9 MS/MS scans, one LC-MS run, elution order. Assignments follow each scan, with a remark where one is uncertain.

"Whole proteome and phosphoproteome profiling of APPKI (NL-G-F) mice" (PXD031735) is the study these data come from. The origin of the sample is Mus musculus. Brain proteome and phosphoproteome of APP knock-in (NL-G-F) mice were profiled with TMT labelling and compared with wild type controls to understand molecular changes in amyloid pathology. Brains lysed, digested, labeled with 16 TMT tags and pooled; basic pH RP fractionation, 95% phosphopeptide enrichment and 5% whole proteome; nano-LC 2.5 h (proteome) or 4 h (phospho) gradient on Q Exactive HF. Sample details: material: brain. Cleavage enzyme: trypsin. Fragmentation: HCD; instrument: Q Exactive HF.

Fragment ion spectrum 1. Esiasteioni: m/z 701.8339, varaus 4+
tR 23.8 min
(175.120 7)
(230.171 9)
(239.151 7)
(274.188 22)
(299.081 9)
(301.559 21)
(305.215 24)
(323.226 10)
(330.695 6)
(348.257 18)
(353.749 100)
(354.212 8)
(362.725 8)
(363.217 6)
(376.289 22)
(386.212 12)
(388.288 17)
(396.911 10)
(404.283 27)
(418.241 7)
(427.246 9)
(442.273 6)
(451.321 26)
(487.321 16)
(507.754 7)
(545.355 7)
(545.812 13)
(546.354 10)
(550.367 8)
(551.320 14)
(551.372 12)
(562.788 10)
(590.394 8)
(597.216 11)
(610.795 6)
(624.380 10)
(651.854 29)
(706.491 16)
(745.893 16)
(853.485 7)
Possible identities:
* [+304.2071]-VM[+15.9949]HTQC[+58.0055]HSTPDS[+79.9663]AEDVRK[+304.2071] via the M+1 peak | 0.80
Ion assignments:
451.321 y1
706.491 y3
353.749 y3^2+
404.283 b1
551.320 b2
590.394 y2-NH3
545.812 y7-H3PO4^2+
651.854 y9-H3PO4^2+
745.893 y11-H3PO4^2+
487.321 b2-CH4SO
624.380 b3-CH4SO
386.212 b4-H2O^2+
853.485 b5-CH4SO
376.289 a1
299.081 internal C[+58.0055]H
305.215 tag ion

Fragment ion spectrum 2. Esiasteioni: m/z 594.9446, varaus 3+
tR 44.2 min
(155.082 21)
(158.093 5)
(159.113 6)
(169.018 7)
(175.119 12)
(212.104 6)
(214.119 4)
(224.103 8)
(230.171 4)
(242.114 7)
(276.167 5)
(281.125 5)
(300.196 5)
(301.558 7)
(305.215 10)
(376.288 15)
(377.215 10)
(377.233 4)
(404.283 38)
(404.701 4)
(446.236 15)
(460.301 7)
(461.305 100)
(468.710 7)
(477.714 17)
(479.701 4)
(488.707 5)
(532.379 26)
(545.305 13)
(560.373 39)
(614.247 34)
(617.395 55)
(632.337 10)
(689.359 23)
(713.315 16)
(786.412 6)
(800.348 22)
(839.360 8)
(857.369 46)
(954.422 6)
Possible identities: no reliable match

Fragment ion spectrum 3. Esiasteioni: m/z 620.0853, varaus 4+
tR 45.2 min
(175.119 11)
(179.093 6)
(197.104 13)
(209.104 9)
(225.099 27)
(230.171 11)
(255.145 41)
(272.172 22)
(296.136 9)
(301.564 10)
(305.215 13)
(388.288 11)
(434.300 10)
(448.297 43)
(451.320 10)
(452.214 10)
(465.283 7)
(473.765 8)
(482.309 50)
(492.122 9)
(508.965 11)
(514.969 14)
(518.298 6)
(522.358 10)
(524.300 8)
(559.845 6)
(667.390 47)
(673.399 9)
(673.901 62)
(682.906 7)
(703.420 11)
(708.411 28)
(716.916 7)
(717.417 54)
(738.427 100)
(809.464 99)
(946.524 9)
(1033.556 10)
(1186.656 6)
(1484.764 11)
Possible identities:
* [TMTpro]-GTK[TMTpro]PGS[Phospho]LDSHAAGQPLPR | 0.95
Molecular formula: C92[13C]14H176N27[15N]4O34P; Calculated mass: 2476.3085 Da; Share of listed intensity explained: 77%; Residues the ladder does not order: G1-K3, P4-D8, G13-Q14, P15-L16
Ion assignments:
175.119 y1
272.172 y2
482.309 y4
667.390 y6
738.427 y7
809.464 y8
946.524 y9
473.765 y9^2+
1033.556 y10
448.297 b3^2+
255.145 y2-NH3
465.283 y4-NH3
1484.764 y15-H3PO4
559.845 b6-H3PO4^2+
673.901 b8-H3PO4^2+
717.417 b9-H3PO4^2+
197.104 internal SH-CO
209.104 internal HA
225.099 internal SH
296.136 internal SHA
305.215 tag ion

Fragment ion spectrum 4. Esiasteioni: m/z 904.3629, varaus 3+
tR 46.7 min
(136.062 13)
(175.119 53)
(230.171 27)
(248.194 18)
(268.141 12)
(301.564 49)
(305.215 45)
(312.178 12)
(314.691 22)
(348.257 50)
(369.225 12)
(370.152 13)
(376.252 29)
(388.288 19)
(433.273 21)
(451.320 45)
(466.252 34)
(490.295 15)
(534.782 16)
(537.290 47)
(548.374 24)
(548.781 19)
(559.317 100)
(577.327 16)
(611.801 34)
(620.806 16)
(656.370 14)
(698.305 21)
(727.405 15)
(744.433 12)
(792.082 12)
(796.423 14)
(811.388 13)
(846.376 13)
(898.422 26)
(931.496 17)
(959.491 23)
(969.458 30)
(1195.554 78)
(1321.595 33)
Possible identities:
* [+304.2071]-AGGSPAS[+79.9663]Y[+79.9663]HGS[+79.9663]PEASLC[+58.0055]PQHR | 0.30
* [+304.2071]-AGGS[+79.9663]PAS[+79.9663]YHGS[+79.9663]PEASLC[+58.0055]PQHR | 0.30
* [+304.2071]-AGGS[+79.9663]PASY[+79.9663]HGS[+79.9663]PEASLC[+58.0055]PQHR | 0.25
Localization is not certain.
Ion assignments, taking the likeliest candidate:
175.119 y1
312.178 y2
537.290 y4
698.305 y5
811.388 y6
898.422 y7
969.458 y8
1195.554 y10
376.252 b1
433.273 b2
490.295 b3
577.327 b4
1321.595 y12-H3PO4
559.317 b4-H2O
656.370 b5-H2O
727.405 b6-H2O
348.257 a1
305.215 tag ion

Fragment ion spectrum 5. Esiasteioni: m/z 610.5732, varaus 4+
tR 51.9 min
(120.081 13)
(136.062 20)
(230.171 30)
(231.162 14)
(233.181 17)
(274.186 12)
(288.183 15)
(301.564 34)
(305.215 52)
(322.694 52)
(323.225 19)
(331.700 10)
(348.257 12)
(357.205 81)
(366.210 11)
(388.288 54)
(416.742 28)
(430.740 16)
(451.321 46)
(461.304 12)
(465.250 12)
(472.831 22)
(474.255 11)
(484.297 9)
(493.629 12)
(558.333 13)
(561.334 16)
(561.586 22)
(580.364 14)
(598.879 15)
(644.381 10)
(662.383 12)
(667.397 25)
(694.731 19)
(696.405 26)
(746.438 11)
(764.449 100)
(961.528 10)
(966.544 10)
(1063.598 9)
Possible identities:
* [TMTpro]-RNS[Phospho]SFS[Phospho]VK[TMTpro]PSEK[TMTpro] via the M+1 peak | 0.55
* [TMTpro]-RNSS[Phospho]FS[Phospho]VK[TMTpro]PSEK[TMTpro] via the M+1 peak | 0.35
* [TMTpro]-RNS[Phospho]S[Phospho]FSVK[TMTpro]PSEK[TMTpro] via the M+1 peak | 0.05
Localization is not certain.
Ion assignments, taking the likeliest candidate:
451.321 y1
580.364 y2
667.397 y3
764.449 y4
598.879 y5^2+
231.162 b1^2+
288.183 b2^2+
746.438 y4-H2O
558.333 b2-NH3
644.381 b3-H3PO4
322.694 b3-H3PO4^2+
366.210 b4-H3PO4^2+
120.081 F immonium
305.215 tag ion

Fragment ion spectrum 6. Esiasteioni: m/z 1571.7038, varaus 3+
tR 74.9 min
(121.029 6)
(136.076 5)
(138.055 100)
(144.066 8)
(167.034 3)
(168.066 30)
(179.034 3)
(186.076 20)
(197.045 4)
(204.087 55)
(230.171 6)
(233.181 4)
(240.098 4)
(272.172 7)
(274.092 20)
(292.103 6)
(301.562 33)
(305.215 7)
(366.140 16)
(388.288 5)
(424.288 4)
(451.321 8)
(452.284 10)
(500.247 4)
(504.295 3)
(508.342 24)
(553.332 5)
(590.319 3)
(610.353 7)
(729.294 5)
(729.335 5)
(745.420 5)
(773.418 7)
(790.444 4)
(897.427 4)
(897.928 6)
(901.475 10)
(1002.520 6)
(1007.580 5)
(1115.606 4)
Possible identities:
* [TMTpro]-FTGYQTIQQQSSSETEGEGGNTADAS[Phospho]SEEEGDRVEDGK[TMTpro] via the M+1 peak | 0.35
* [TMTpro]-FTGYQTIQQQSSSETEGEGGNTADASS[Phospho]EEEGDRVEDGK[TMTpro] via the M+1 peak | 0.25
* [TMTpro]-FTGYQTIQQQS[Phospho]SSETEGEGGNTADASSEEEGDRVEDGK[TMTpro] via the M+1 peak | 0.05
* [TMTpro]-FTGYQTIQQQSSS[Phospho]ETEGEGGNTADASSEEEGDRVEDGK[TMTpro] via the M+1 peak | 0.05
Localization is not certain.
Ion assignments, taking the likeliest candidate:
451.321 y1
508.342 y2
1007.580 y6
504.295 y6^2+
590.319 y8^2+
452.284 b1
553.332 b2
610.353 b3
773.418 b4
901.475 b5
1002.520 b6
1115.606 b7
897.427 y14-H3PO4^2+
424.288 a1
745.420 a4
500.247 internal DRVE
136.076 Y immonium
305.215 tag ion
897.928 y14-H3PO4^2+ isotope

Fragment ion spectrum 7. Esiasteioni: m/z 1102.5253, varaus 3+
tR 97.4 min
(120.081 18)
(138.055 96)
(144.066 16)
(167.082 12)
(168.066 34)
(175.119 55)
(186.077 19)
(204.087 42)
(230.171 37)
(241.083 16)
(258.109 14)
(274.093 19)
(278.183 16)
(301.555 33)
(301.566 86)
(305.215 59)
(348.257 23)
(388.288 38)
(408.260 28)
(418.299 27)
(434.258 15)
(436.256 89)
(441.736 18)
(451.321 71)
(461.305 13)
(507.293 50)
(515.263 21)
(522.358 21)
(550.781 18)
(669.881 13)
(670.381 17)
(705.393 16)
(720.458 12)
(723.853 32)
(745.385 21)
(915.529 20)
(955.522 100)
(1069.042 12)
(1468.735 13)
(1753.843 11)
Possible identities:
* [TMTpro]-MAPTPIPTRS[Phospho]PSDSSTAST[Phospho]PIAEQIER via the M+1 peak | 0.40
* [TMTpro]-MAPTPIPTRS[Phospho]PSDSSTAS[Phospho]TPIAEQIER via the M+1 peak | 0.10
* [TMTpro]-MAPTPIPTRS[Phospho]PSDS[Phospho]STASTPIAEQIER via the M+1 peak | 0.05
* [TMTpro]-MAPTPIPTRS[Phospho]PSDSS[Phospho]TASTPIAEQIER via the M+1 peak | 0.05
Localization is not certain.
Ion assignments, taking the likeliest candidate:
175.119 y1
745.385 y6
955.522 y8
436.256 b1
507.293 b2
705.393 b4
915.529 b6
669.881 b10-H3PO4^2+
408.260 a1
305.215 tag ion
670.381 b10-H3PO4^2+ isotope

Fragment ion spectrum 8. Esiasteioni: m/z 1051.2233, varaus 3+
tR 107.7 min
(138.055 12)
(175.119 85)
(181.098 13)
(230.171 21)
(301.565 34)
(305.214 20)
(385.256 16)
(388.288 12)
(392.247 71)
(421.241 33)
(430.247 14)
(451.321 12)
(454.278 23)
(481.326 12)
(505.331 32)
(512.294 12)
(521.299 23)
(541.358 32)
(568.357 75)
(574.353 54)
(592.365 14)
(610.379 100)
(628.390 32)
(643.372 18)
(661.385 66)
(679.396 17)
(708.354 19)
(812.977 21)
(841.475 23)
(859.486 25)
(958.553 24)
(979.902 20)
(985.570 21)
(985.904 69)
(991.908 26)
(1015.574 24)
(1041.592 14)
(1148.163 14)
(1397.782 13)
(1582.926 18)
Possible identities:
* [TMTpro]-SLSSPT[Phospho]VTLSAPLEGAK[TMTpro]DS[Phospho]PIRR via the M+1 peak | 0.50
* [TMTpro]-SLSSPTVT[Phospho]LSAPLEGAK[TMTpro]DS[Phospho]PIRR via the M+1 peak | 0.15
* [TMTpro]-SLSSPTVTLS[Phospho]APLEGAK[TMTpro]DS[Phospho]PIRR via the M+1 peak | 0.10
* [TMTpro]-SLSS[Phospho]PTVTLSAPLEGAK[TMTpro]DS[Phospho]PIRR via the M+1 peak | 0.10
Localization is not certain.
Ion assignments, taking the likeliest candidate:
175.119 y1
541.358 y4
708.354 y5
392.247 b1
505.331 b2
592.365 b3
679.396 b4
610.379 y5-H3PO4
812.977 y12-H3PO4^2+
574.353 b3-H2O
661.385 b4-H2O
859.486 b6-H3PO4
958.553 b7-H3PO4
305.214 tag ion

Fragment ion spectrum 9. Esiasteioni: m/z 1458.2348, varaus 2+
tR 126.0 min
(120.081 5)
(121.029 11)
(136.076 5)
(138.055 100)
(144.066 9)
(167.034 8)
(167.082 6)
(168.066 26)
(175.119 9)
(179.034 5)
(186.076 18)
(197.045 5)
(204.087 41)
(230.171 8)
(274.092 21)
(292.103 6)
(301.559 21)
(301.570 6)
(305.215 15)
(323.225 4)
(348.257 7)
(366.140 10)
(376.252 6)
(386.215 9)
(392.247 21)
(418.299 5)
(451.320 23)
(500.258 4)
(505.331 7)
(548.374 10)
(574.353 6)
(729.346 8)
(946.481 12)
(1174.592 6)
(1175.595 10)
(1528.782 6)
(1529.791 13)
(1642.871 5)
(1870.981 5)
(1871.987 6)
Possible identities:
* [TMTpro]-SIS[Phospho]QEDVELPSASFGGLQALNPNR via the M+2 peak | 0.70
* [TMTpro]-SIS[Phospho]QEDVELPSASFGGLQ[Deamidated]ALNPNR via the M+1 peak | 0.20
Deamidation and a 13C precursor both add about 1 Da.
Ion assignments, taking the likeliest candidate:
175.119 y1
386.215 y3
500.258 y4
1528.782 y15
392.247 b1
505.331 b2
574.353 b3-H3PO4
946.481 b6-H3PO4
1174.592 b8-H3PO4
120.081 F immonium
305.215 tag ion
1175.595 b8-H3PO4 isotope
1529.791 y15 isotope